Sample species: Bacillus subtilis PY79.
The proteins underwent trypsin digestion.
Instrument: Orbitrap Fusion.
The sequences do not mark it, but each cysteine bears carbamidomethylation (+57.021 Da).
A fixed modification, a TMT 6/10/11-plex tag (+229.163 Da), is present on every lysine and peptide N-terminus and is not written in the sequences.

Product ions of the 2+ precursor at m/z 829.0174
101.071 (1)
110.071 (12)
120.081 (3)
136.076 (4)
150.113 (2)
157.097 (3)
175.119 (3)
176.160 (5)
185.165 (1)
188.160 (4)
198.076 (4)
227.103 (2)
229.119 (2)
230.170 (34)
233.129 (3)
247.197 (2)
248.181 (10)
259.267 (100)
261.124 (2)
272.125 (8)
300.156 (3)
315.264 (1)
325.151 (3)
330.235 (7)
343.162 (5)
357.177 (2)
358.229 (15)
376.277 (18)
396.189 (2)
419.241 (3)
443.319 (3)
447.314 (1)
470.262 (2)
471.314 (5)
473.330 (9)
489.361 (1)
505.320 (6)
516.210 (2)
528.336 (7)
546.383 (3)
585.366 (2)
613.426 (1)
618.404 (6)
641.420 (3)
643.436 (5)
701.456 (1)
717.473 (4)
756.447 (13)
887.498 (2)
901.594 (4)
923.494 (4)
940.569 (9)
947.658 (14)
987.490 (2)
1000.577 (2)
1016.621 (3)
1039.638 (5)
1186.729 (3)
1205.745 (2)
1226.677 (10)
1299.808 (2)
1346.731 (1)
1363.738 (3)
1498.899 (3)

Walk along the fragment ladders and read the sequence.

The precursor at m/z 829.0174 with charge 2+ has a neutral mass of 1656.020 Da.

y-ion series, C-terminus onward, starting at 19.018 (water plus a proton):
y1 376.277: +357.259 = K(+229.16)
y2 505.320: +129.043 = E
y3 618.404: +113.084 = L/I
y4 717.473: +99.069 = V
y6 901.594: +184.121 = a gap consistent with A + L/I
y7 1016.621: +115.027 = D
y9 1186.729: +170.108 = a gap consistent with A + V, or G + L/I
y10 1299.808: +113.079 = L/I
Spacing between the final y ion and MH+: 357.22 = Q with the terminal +229.16

b series, reading in from the N-terminus, initial value a proton (1.007):
b1 358.229: +357.222 = Q with the terminal +229.16
b2 471.314: +113.085 = L/I
b3 528.336: +57.022 = G
b4 641.420: +113.084 = L/I
b5 756.447: +115.027 = D
b7 940.569: +184.122 = a gap consistent with A + L/I
b8 1039.638: +99.069 = V
How far from the last b ion to MH+ minus water? 599.38 = a stretch of undetermined residues

What the steps support is QLGLD(184.122 Da)VLEK; they leave the rest open. Mass does not tell L from I, so L stands for either.

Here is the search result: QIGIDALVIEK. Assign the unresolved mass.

184.122 Da is AL, whose residues add up to 184.121.
Its calculated mass is 1656.023 Da, and the precursor gives 1656.020.

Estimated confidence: almost certain
Peak annotations:
immonium Q: 101.071
tag ion: 230.170
int(IDA): 300.156
a(1): 330.235
int(GIDA): 357.177
b(1): 358.229
y(1): 376.277
a(2): 443.319
b(2): 471.314
y(2): 505.320
b(3): 528.336
a(4): 613.426
y(3): 618.404
b(4): 641.420
y(4): 717.473
b(5): 756.447
y(6): 901.594
b(7): 940.569
y(7): 1016.621
b(8): 1039.638
y(9): 1186.729
y(10): 1299.808